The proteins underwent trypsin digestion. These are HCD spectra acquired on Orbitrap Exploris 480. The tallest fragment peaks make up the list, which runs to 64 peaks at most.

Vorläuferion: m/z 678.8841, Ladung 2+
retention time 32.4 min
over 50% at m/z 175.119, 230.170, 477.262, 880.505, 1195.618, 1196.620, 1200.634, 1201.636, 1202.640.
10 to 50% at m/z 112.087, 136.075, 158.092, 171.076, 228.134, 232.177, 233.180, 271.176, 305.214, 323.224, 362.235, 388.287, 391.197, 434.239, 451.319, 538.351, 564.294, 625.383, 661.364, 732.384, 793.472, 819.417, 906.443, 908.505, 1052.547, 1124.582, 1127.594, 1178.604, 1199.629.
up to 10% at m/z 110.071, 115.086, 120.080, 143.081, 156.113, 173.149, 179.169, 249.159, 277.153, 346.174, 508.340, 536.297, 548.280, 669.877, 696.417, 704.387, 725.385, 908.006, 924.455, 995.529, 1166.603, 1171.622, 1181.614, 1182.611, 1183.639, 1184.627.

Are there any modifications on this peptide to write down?
Yes. Modification list: a TMTpro tag on the N-terminus and a TMTpro tag on K8.

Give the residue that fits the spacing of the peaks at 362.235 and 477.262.
The spacing comes out at 115.027. That corresponds to aspartate (D), residue mass 115.027.

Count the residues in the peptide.
8 residues.

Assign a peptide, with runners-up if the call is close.
  [+304.2071]-GDSPASSK[+304.2071] (prob. 0.99)

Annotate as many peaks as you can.
305.21 [whole tag], 362.24 [b1], 451.32 [y1], 477.26 [b2], 536.30 [a3], 538.35 [y2], 564.29 [b3], 625.38 [y3], 669.88 [prec-H2O++], 696.42 [y4], 704.39 [a5], 732.38 [b5], 793.47 [y5], 819.42 [b6], 880.51 [y6], 906.44 [b7], 995.53 [y7]

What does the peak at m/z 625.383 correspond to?
Ion: y3. m/z: 625.383. Corresponds to the last 3 residues (SSK), charge 1+.